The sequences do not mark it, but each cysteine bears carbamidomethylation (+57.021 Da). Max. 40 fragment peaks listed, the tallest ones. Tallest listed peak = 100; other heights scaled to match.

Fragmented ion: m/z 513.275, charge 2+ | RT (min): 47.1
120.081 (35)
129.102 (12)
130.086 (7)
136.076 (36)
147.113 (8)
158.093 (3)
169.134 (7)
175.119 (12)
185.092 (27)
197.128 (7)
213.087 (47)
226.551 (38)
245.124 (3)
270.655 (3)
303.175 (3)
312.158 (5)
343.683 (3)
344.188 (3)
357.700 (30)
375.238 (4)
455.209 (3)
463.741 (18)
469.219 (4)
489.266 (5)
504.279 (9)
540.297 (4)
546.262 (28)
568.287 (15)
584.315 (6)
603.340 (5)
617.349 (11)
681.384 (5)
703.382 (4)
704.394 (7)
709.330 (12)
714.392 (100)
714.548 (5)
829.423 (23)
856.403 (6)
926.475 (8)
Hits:
* VPDPGAWGVK | very strong
Mods: none
Monoisotopic mass: 1024.5342 Da
Bonds covered: 5 of 9
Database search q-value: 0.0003
Source protein: Dihydroxyacetone kinase (FOMPIDRAFT_1023465, S8FHL0)
Residues whose order the peaks leave open: G5-V9
Peak annotations: 147.113 [y1], 617.349 [y6], 714.392 [y7], 357.700 [y7^2+], 829.423 [y8], 926.475 [y9], 463.741 [y9^2+], 197.128 [b2], 312.158 [b3], 129.102 [y1-H2O], 130.086 [y1-NH3], 169.134 [a2], 469.219 [PGAWG internal], 568.287 [PGAWGV internal]
Probably co-isolated: ALRDQFTTVELSR, charge 3, m/z 512.61; its peaks: 175.119 [y1], 375.238 [y3], 504.279 [y4], 584.315 [b5], 704.394 [y6]

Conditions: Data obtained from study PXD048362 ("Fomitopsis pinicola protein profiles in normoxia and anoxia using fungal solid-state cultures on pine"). Source species: Fomitopsis pinicola. Protease: trypsin. Instrument of acquisition: Orbitrap Exploris 480.